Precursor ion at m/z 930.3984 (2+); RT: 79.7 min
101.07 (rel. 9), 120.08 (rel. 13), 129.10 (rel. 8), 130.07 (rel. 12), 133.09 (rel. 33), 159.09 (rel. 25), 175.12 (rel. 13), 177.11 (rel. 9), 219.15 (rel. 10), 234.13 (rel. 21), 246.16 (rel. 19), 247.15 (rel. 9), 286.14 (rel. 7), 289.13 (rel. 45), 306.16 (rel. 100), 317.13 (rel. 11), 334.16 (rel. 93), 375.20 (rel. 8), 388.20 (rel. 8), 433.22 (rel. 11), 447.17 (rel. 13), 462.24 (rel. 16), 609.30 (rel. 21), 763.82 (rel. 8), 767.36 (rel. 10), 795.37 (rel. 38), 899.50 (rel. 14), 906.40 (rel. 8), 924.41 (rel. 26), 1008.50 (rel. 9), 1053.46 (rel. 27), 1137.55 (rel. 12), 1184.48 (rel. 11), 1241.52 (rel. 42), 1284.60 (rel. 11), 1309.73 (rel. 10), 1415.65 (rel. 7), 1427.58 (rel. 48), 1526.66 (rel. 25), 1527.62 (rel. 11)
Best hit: WFVGEGMEEGEFSEAR
Confidence in the match: 0.99
Competing matches: -
Modifications: none
Formula: C82H114N20O28S
Calculated monoisotopic mass: 1858.7832 Da
Explained intensity: 70%
Source protein: Tubulin alpha chain (AXG93_2953s1050, A0A176WM50)
Protein positions: 398-413
Taxon: Marchantia polymorpha
Measured neutral mass: 1858.782 Da
Order taken from the database: W1-F2, G4-E5, G10-E11
Interpreted peaks:
y1	175.12
y2	246.16
y3	375.20
y4	462.24
y5	609.30
y7	795.37
y8	924.41
y9	1053.46
y10	1184.48
y11	1241.52
y13	1427.58
y14	1526.66
y14++	763.82
b2	334.16
b3	433.22
y8-H2O	906.40
a2	306.16
int(FV-CO)	219.15
int(FV)	247.15
int(VGE)	286.14
immonium F	120.08
immonium W	159.09

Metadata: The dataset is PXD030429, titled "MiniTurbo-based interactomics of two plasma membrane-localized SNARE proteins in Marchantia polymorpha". Species of origin: Marchantia polymorpha. The proteins had been digested by trypsin. Instrument: Q Exactive; fragmentation: HCD.